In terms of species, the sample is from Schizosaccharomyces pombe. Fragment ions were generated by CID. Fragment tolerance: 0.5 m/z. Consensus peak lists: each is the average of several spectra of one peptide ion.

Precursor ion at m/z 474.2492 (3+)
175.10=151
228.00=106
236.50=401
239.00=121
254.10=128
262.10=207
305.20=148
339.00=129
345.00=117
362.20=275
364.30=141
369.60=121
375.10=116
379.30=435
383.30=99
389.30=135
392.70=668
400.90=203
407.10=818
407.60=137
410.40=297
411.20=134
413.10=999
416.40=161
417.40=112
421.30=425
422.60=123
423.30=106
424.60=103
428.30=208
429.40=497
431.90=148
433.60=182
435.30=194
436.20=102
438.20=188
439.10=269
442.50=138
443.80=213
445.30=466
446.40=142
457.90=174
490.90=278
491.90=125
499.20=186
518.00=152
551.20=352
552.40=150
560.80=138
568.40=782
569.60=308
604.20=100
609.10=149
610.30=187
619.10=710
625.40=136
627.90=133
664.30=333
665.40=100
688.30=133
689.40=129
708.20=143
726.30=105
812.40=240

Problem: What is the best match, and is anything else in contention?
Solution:
#1 SPTHELFHPLSR	99%

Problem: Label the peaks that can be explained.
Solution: 175.10 = y1+ | 262.10 = y2+ | 375.10 = y3+ | 435.30 = y7++ | 568.40 = y9++ | 619.10 = y10++ | 413.10 = y10+++ | 445.30 = y11+++ | 423.30 = b4+ | 812.40 = b7+ | 407.10 = b7++